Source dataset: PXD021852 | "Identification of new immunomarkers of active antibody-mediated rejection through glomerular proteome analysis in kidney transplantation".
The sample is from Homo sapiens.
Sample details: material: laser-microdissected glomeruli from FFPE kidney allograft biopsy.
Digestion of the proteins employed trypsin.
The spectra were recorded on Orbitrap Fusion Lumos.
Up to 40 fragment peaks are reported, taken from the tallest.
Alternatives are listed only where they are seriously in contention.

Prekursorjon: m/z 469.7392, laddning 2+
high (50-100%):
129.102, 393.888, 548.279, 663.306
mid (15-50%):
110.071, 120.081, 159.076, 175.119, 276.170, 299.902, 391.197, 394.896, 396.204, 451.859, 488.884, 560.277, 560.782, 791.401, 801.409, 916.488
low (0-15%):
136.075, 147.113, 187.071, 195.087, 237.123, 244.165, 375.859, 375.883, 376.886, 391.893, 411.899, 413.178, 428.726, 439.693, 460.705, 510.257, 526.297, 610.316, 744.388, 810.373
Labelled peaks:
- y1 +K, 147.113
- y2 +P, 244.165
- y5 +PNA, 526.297
- y6 +D(+21.98), 663.306
- y7 +K, 791.401
- y7++, 396.204
- b2 +FK, 276.170
- b3 +D(+21.98), 413.178
- y1-H2O, 129.102
- Imm-F, 120.081
Candidate: FKDPNAPK with a sodium ion in place of a proton (+21.982 Da) (unlocalised) - strong
Neutral mass: 937.464 Da